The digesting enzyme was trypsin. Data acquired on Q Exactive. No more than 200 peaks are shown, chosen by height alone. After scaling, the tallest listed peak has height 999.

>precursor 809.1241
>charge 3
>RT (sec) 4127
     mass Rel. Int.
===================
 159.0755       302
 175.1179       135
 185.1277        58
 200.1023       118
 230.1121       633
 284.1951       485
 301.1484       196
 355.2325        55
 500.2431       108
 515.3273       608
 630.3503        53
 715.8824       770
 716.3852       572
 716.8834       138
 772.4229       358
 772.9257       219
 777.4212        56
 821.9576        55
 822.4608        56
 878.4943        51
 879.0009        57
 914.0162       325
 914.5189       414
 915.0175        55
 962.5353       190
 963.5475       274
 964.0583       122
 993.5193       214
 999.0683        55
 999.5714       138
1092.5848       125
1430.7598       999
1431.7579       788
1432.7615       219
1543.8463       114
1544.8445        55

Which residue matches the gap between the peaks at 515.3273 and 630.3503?
The residue mass of aspartate (D) is 115.0269, which matches the gap of 115.0230.

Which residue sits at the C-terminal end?
Arginine (R)

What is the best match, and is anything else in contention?
TGAAQAVALVLPELEGKFDGLAVR (prob. 0.99)

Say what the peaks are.
175.12 -> y1, 515.33 -> y5, 630.35 -> y6, 777.42 -> y7, 962.54 -> y9, 1430.76 -> y13, 715.88 -> y13^2, 1543.85 -> y14, 772.42 -> y14^2, 821.96 -> y15^2, 878.49 -> y16^2, 914.02 -> y17^2, 963.55 -> y18^2, 999.07 -> y19^2, 159.08 -> b2, 230.11 -> b3, 301.15 -> b4, 500.24 -> b6, 185.13 -> AL internal, 200.10 -> AQ internal, 284.20 -> VAL internal, 355.23 -> AVAL internal, 716.39 -> y13^2 13C, 716.88 -> y13^2 13C2, 772.93 -> y14^2 13C, 822.46 -> y15^2 13C, 879.00 -> y16^2 13C, 914.52 -> y17^2 13C, 915.02 -> y17^2 13C2, 1431.76 -> y13 13C, 1432.76 -> y13 13C2, 1544.84 -> y14 13C